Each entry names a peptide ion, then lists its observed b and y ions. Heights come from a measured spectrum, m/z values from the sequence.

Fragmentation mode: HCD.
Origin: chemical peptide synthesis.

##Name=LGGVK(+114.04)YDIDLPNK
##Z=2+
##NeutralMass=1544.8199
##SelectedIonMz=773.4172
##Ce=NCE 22
m/e        int        Ion
================================
358.208    100        y3
1188.626   83         b10
977.494    82         y8
716.875    60         y12^2
688.364    57         y11^2
1219.632   52         y9
569.341    49         b5
471.293    45         y4
1075.542   45         b9
814.430    31         y7
610.320    30         y9^2
659.854    24         y10^2
732.404    23         b6
586.320    21         y5
960.515    17         b8
327.203    16         b4
847.431    15         b7
699.404    13         y6
261.156    12         y2
228.134    8          b3
147.113    7          y1
$$$$

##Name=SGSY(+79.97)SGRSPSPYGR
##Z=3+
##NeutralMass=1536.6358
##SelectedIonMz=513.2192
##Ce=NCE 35
m/e        int        Ion
================================
532.268    100        y10^2
697.298    70         y12^2
492.257    69         y4
653.782    69         y11^2
725.809    43         y13^2
145.061    33         b2
488.752    31         y9^2
676.341    28         y6
763.373    22         y7
579.289    15         y5
175.119    14         y1
246.632    12         y4^2
395.204    11         y3
232.140    7          y2
232.093    6          b3
460.241    4          y8^2
775.277    4          b7
388.142    3          b7^2
475.122    2          b4
338.674    1          y6^2
$$$$

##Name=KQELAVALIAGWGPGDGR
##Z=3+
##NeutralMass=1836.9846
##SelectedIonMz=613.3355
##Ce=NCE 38
m/e        int        Ion
================================
558.263    100        y6
232.140    96         y2
801.364    88         y8
740.430    85         b7
853.514    71         b8
872.401    65         y9
501.242    55         y5
669.393    40         b6
744.342    31         y7
570.325    20         b5
175.119    14         y1
251.124    11         y5^2
370.719    11         b7^2
985.485    10         y10
404.189    9          y4
966.598    7          b9
499.287    6          b4
347.167    5          y3
257.161    4          b2
427.261    4          b8^2
335.200    2          b6^2
1094.657   2          b11
1098.569   2          y11
386.203    1          b3
401.186    1          y8^2
$$$$

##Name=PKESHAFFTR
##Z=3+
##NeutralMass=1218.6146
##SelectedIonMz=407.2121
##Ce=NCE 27
m/e        int        Ion
================================
561.788    100        y9^2
570.303    82         y4
641.341    66         y5
423.235    47         y3
290.148    39         b5^2
497.741    33         y8^2
325.666    32         b6^2
389.703    22         y6^2
433.219    19         y7^2
865.432    14         y7
175.119    10         y1
399.201    9          b7^2
579.289    8          b5
226.155    7          b2
778.399    7          y6
994.474    7          y8
355.198    4          b3
285.655    3          y4^2
650.326    3          b6
472.735    2          b8^2
$$$$

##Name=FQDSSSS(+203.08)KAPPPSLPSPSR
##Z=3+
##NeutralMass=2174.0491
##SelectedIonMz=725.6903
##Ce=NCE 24
m/e        int        Ion
================================
517.785    100        y10^2
543.289    42         y5
950.468    40         y17^2
276.134    37         b2
849.439    35         y15^2
1034.563   28         y10
840.457    26         y8
937.510    22         y9
1141.501   19         b9
469.259    13         y9^2
272.148    10         y5^2
391.161    10         b3
743.405    6          y7
892.955    6          y16^2
553.304    5          y11^2
805.923    5          y14^2
1105.600   5          y11
478.193    4          b4
656.373    4          y6
359.204    3          y3
617.351    2          y12^2
619.780    2          b10^2
328.690    1          y6^2
571.254    1          b9^2
716.833    1          b12^2
762.407    1          y13^2
$$$$

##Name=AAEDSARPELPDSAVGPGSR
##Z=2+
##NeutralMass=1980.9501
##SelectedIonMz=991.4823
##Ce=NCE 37
m/e        int        Ion
================================
730.384    100        y8
798.410    86         y16^2
1281.643   76         y13
1252.580   55         b12
942.464    38         y10
701.321    28         b7
927.417    24         b9
1055.548   24         y11
855.924    21         y17^2
175.119    17         y1
473.247    17         y5
416.225    14         y4
1040.501   14         b10
1410.650   10         b14
1509.718   10         b15
1566.740   10         b16
143.081    7          b2
474.183    7          b5
572.315    7          y6
754.894    7          y15^2
1339.612   7          b13
272.124    3          b3
387.151    3          b4
643.352    3          y7
719.376    3          y14^2
845.411    3          y9
$$$$

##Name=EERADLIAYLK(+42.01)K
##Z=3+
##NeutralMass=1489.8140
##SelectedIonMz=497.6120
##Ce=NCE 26
m/e        int        Ion
================================
714.342    100        b6
664.403    97         y5
593.366    48         y4
430.302    30         y3
601.258    23         b5
827.426    23         b7
317.218    17         y2
898.463    10         b8
297.186    8          y4^2
332.705    7          y5^2
357.674    6          b6^2
777.487    6          y6
389.247    3          y6^2
414.217    3          b7^2
301.132    2          b5^2
449.735    2          b8^2
147.113    1          y1
$$$$

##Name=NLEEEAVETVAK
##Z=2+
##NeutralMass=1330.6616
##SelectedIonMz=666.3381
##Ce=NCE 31
m/e        int        Ion
================================
1104.542   100        y10
975.499    73         y9
228.134    72         b2
717.414    44         y7
846.457    43         y8
547.309    37         y5
357.177    36         b3
646.377    30         y6
418.266    29         y4
147.113    17         y1
218.150    17         y2
317.218    11         y3
486.219    7          b4
686.299    3          b6
1114.526   3          b10
609.317    2          y11^2
615.262    2          b5
1217.626   1          y11
$$$$

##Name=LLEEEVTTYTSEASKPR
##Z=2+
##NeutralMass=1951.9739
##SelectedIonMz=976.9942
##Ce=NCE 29
m/e        int        Ion
================================
1240.617   100        y11
1139.569   46         y10
1038.521   44         y9
875.458    43         y8
1339.685   32         y12
272.172    26         y2
227.175    22         b2
863.910    21         y15^2
774.410    20         y7
614.303    19         b5
713.372    17         b6
1468.728   16         y13
485.261    13         b4
356.218    12         b3
558.336    12         y5
799.389    10         y14^2
1597.770   9          y14
487.299    8          y4
1726.813   8          y15
400.267    7          y3
687.378    6          y6
920.452    6          y16^2
670.346    5          y12^2
734.868    5          y13^2
814.419    5          b7
175.119    4          y1
620.812    4          y11^2
915.467    2          b8
1078.530   2          b9
$$$$

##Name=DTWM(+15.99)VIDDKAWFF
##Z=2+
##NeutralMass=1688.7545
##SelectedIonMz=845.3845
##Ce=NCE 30
m/e        int        Ion
================================
313.155    100        y2
550.197    74         b4
649.265    44         b5
1191.535   38         b10
403.161    37         b3
1041.504   37         y8
166.086    33         y1
1377.614   27         b11
928.420    26         y7
1140.572   21         y9
813.393    18         y6
762.349    14         b6
217.082    10         b2
689.311    10         b11^2
698.366    9          y5
1287.608   8          y10
762.845    7          b12^2
$$$$

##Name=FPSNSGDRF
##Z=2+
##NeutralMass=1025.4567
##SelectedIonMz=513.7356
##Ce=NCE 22
m/e        int        Ion
================================
440.201    100        y8^2
782.343    37         y7
245.128    15         b2
879.396    12         y8
581.268    9          y5
695.311    9          y6
431.196    7          b8^2
166.086    6          y1
391.675    5          y7^2
494.236    5          y4
332.160    4          b3
322.187    3          y2
446.203    2          b4
533.235    2          b5
705.284    2          b7
$$$$

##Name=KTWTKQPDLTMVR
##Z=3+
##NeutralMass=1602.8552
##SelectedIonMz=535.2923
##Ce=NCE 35
m/e        int        Ion
================================
831.439    100        y7
619.360    42         y5
175.119    37         y1
506.276    32         y4
734.387    26         y6
230.150    21         b2
416.229    21         b3
738.387    19         y12^2
959.498    18         y8
544.300    17         y9^2
405.228    14         y3
517.277    8          b4
687.864    8          y11^2
274.187    6          y2
1087.593   6          y9
594.824    5          y10^2
387.219    4          b6^2
493.259    4          b8^2
773.430    4          b6
1188.641   4          y10
$$$$